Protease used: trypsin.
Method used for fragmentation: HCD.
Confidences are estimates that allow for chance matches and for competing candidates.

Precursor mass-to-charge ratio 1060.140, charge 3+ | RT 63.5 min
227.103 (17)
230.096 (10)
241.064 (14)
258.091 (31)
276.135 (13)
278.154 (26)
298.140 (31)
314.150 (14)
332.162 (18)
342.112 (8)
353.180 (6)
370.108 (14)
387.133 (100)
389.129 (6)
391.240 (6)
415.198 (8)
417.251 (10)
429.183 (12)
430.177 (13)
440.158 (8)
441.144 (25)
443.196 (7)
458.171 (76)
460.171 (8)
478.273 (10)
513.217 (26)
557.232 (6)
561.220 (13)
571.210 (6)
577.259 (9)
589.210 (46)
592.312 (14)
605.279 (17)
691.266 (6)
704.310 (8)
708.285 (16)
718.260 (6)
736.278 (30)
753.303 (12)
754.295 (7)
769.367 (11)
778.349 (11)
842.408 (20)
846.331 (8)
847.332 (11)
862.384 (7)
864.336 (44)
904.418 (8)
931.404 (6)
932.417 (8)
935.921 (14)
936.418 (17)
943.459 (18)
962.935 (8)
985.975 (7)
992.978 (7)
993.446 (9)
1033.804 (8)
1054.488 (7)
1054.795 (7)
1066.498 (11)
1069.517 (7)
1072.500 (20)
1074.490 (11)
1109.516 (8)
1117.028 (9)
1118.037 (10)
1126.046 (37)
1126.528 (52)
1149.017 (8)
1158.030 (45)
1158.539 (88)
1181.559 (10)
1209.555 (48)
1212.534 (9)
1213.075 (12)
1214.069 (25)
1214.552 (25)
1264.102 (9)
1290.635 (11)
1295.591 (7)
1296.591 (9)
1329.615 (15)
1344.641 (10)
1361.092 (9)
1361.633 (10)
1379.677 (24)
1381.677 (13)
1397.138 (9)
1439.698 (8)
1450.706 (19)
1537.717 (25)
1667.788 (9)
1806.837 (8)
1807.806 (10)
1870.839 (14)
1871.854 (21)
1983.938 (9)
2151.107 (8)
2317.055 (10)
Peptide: C(cam)PEAMFQPSFLGM(ox)ESAGIHETSYNSIMK
Confidence in the match: 99%
Monoisotopic mass: 3177.3916 Da | Intensity explained: 66% | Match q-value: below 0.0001 | Neutral mass: 3177.398 Da
Fragment ions: 227.10: int. PE, 230.10: a2, 258.09: b2, 276.14: int. FQ, 278.15: y2, 298.14: int. PEA, 314.15: int. PSF-18, 332.16: int. PSF, 387.13: b3, 391.24: y3, 429.18: int. PEAM, 430.18: a4, 440.16: b4-18, 458.17: b4, 478.27: y4, 561.22: a5, 571.21: b5-18, 589.21: b5, 592.31: y5, 605.28: y10(2+), 704.31: int. PEAMFQ, 708.29: a6, 718.26: b6-18, 736.28: b6, 769.37: y14(2+), 842.41: y7, 846.33: b7-18, 864.34: b7, 935.92: y17(2+), 936.42: y17(2+) 13C, 943.46: y8, 1054.49: y9-18, 1072.50: y9, 1109.52: y20(2+), 1126.05: y21-64(2+), 1149.02: y21-18(2+), 1158.03: y21(2+), 1158.54: y21(2+) 13C, 1209.56: y10, 1212.53: b22(2+), 1213.08: y22-18(2+), 1295.59: y23(2+), 1361.63: y12-18, 1379.68: y12, 1450.71: y13, 1537.72: y14, 1806.84: y17-64, 1870.84: y17, 1871.85: y17 13C, 1983.94: y18